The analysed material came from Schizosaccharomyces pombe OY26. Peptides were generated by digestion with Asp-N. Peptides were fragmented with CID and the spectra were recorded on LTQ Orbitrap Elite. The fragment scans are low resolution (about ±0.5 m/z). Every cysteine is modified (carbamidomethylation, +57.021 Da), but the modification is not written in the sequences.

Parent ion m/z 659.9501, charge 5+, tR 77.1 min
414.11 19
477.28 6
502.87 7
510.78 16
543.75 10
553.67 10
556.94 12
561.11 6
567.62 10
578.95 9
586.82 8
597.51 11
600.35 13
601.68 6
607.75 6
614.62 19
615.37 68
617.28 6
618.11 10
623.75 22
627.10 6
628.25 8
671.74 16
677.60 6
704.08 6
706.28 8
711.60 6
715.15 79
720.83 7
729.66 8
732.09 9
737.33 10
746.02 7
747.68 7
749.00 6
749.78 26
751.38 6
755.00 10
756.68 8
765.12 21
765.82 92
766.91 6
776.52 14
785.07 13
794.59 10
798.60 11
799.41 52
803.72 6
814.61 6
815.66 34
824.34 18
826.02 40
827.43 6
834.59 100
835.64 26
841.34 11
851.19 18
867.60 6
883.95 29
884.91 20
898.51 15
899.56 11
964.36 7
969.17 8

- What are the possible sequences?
  DKEGRKYIDFTSGVAVTSLGHAHPEVARLAA, almost certain

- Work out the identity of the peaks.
  834.59 -> b15++; 765.82 -> y15++; 715.15 -> y14++; 883.95 -> b16++; 510.78 -> y15+++; 600.35 -> y6; 567.62 -> y17+++

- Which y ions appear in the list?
  y6, y14, y15 and y17.

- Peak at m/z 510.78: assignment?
  Identity of m/z 510.78: y15+++ - the last 15 residues (TSLGHAHPEVARLAA), charge 3+.

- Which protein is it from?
  Probable acetylornithine aminotransferase, mitochondrial (arg1, O74548), residues 68 to 98.

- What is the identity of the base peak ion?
  The peak at m/z 834.59 comes from b15++, that is, the first 15 residues (DKEGRKYIDFTSGVA), charge 2+.